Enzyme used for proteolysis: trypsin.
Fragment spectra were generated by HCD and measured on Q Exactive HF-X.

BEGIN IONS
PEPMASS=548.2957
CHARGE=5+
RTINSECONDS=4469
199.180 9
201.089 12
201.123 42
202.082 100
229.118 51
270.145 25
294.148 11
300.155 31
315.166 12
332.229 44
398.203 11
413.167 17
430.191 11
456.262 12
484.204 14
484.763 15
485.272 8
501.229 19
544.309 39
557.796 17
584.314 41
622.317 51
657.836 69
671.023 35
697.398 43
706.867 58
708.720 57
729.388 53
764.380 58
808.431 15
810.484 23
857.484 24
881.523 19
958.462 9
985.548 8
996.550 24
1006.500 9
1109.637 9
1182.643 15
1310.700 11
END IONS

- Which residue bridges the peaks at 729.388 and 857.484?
  The distance between the peaks is 128.096, which fits the residue mass of lysine (K), 128.095.

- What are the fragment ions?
  202.082 -> b2 | 657.836 -> y12^2 | 708.720 -> y19^3 | 729.388 -> y7 | 229.118 -> ID internal | 622.317 -> y11^2 | 332.229 -> y3 | 201.123 -> ID-28 internal | 544.309 -> y5 | 671.023 -> y18^3 | 300.155 -> IDA internal | 857.484 -> y8 | 501.229 -> b5 | 557.796 -> y10^2 | 413.167 -> b4-17 | 808.431 -> y22^3 | 1182.643 -> b11 | 484.763 -> y9-17^2 | 484.204 -> b5-17 | 201.089 -> AE internal | 315.166 -> b3 | 398.203 -> PDGK internal | 1310.700 -> b12 | 430.191 -> b4 | 985.548 -> y9

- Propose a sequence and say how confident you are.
  SNIDALLGRLEQIAEEQKANPDGKK - 99%

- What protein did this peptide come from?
  RNA-binding protein Raly (Raly, Q64012), residues 199 to 223.

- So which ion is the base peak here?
  What appears at m/z 202.082 is b2, namely the first 2 residues (SN), charge 1+.